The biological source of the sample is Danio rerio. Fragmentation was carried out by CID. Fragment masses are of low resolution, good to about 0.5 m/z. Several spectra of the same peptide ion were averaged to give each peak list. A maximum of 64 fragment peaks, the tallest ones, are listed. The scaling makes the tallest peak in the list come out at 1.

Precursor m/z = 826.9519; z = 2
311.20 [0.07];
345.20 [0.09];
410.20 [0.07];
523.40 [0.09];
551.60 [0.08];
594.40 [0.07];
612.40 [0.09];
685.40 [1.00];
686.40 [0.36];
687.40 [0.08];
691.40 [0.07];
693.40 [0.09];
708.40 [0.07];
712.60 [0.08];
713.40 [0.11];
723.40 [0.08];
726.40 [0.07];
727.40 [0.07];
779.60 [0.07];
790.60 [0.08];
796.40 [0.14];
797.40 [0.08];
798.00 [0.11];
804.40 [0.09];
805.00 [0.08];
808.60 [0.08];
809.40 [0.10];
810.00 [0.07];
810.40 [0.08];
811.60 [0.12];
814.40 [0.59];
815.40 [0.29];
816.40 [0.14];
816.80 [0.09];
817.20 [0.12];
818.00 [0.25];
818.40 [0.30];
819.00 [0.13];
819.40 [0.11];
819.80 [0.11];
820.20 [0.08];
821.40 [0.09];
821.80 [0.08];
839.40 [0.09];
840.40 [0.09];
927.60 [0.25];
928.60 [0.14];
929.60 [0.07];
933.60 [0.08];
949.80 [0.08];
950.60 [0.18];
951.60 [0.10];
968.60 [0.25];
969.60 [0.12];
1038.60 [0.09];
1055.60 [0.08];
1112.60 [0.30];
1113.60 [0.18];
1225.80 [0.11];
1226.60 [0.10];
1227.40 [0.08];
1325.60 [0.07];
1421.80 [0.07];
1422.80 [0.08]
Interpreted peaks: 345.20 is y3 +LGR, 685.40 is y6 +PDQ, 814.40 is y7 +E, 927.60 is y8 +I, 1055.60 is y9 +Q, 1112.60 is y10 +G, 1225.80 is y11 +L, 713.40 is y13^2+ +TV, 726.40 is b7, 839.40 is b8 +I, 968.60 is b9 +E, 1421.80 is b13, 796.40 is y7-18, 1038.60 is y9-17, 311.20 is b3-18, 410.20 is b4-18, 523.40 is b5-18, 708.40 is b7-18, 950.60 is b9-18, 818.00 is precursor-18^2+, 686.40 is y6 isotope, 815.40 is y7 isotope, 928.60 is y8 isotope, 969.60 is b9 isotope, 1113.60 is y10 isotope, 1422.80 is b13 isotope
Match: VQTVLGQIEPDQLGR
Match confidence: 99%
Modified residues: none; Intensity explained: 59%; Cleavages seen: 9 of 14; Source protein: N-acetyltaurine hydrolase (pter, Q0P3Z2); Protein positions: 8-22; Order not shown by the fragments: V1-Q2, T3-V4, P10-Q12, G14-R15